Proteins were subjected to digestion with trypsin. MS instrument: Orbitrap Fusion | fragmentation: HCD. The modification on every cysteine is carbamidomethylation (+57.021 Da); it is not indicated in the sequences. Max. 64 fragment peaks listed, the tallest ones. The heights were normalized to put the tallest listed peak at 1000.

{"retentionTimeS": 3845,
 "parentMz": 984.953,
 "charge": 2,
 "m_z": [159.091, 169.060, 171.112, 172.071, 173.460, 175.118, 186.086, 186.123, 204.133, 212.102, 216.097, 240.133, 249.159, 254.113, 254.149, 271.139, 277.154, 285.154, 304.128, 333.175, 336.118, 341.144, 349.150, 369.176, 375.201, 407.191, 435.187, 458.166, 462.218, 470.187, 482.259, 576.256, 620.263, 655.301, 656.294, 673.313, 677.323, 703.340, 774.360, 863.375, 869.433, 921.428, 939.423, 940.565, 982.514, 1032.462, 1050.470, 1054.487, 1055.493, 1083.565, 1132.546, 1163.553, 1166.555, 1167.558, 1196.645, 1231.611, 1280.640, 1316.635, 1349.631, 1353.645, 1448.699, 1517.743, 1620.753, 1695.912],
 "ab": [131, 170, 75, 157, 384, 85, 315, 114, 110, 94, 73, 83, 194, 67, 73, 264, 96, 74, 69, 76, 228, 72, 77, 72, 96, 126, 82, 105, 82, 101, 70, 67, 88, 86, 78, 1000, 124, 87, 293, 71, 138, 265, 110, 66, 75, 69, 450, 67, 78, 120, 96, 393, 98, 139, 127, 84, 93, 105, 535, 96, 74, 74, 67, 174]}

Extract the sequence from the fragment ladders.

From precursor m/z 984.953 and charge 2+, the neutral mass comes to 1967.891 Da.

Take water plus a proton (19.018) as the start and read the y series from the C-terminus:
y2 204.133: +185.115 = a gap that may be G + K (this step gives no order)
y3 333.175: +129.042 = E
y4 462.218: +129.043 = E
y5 576.256: +114.038 = N
y6 673.313: +97.057 = P
y7 774.360: +101.047 = T
y8 921.428: +147.068 = F
y9 1050.470: +129.042 = E
y10 1163.553: +113.083 = L/I
y11 1349.631: +186.078 = W
y12 1448.699: +99.068 = V
y14 1620.753: +172.054 = a gap that may be D + G (this step gives no order)
Intact peptide (MH+) less the final y ion: 348.15 = a gap, left open

The b-ion series, read from the N-terminus, with a start of 1.007 (one proton):
b2 186.086: +185.079 = a gap that may be A + N, or G + Q (this step gives no order)
b3 349.150: +163.064 = Y
b 620.263: +271.113 = a gap that may be D + R (this step gives no order)

Partial sequence: <185.079>Y<172.054>VWLEFTPNEE<185.115>. Any L could be I.

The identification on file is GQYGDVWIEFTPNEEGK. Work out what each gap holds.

Gap 185.079 -> GQ (185.080)
Gap 172.054 -> GD (172.048)
Gap 185.115 -> GK (185.116)
The whole peptide comes to 1967.890 Da, against 1967.891 measured.

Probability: 99%
Peak assignments:
y2 204.133
y3 333.175
y4 462.218
y5 576.256
y6 673.313
y7 774.360
y8 921.428
y9 1050.470
y10 1163.553
y11 1349.631
y12 1448.699
y14 1620.753
b2 186.086
b3 349.150
b6 620.263
y2-H2O 186.123
y6-H2O 655.301
y9-H2O 1032.462
b2-NH3 169.060
internal-PN 212.102
internal-YGD 336.118
internal-PNE 341.144
internal-YGDV 435.187
internal-PNEE 470.187
Imm-W 159.091